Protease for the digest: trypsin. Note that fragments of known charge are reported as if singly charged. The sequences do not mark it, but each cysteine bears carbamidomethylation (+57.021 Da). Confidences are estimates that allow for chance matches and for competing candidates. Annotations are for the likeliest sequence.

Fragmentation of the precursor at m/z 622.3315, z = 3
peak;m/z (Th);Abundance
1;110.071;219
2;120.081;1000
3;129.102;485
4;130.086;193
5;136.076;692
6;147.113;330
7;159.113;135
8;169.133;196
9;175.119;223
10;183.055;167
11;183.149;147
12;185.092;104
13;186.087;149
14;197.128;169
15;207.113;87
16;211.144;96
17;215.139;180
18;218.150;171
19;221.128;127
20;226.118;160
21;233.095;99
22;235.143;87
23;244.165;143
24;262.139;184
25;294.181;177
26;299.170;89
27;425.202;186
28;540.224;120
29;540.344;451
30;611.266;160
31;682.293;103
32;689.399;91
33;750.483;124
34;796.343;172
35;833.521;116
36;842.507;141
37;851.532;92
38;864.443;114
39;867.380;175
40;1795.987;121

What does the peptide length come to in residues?
Number of residues: 17.

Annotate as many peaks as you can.
y1 +K = 147.113 | y2 +D = 262.139 | y3 +Y = 425.202 | y4 +D = 540.224 | y5 +A = 611.266 | y6 +A = 682.293 | y7 +N = 796.343 | y8 +A = 867.380 | b5 = 540.344 | b7 +PL = 750.483 | b8 +T = 851.532 | y1-H2O = 129.102 | y1-NH3 = 130.086 | b2-H2O²⁺ = 120.081 | b8-H2O = 833.521 | internal LP-CO = 183.149 | internal QG = 186.087 | internal LT-H2O = 197.128 | internal LP = 211.144 | internal LT = 215.139 | internal QGL = 299.170 | imm Y = 136.076

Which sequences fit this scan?
KQGLLPLTFANAADYDK (prob. 0.99)

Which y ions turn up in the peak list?
y1, y2, y3, y4, y5, y6, y7 and y8.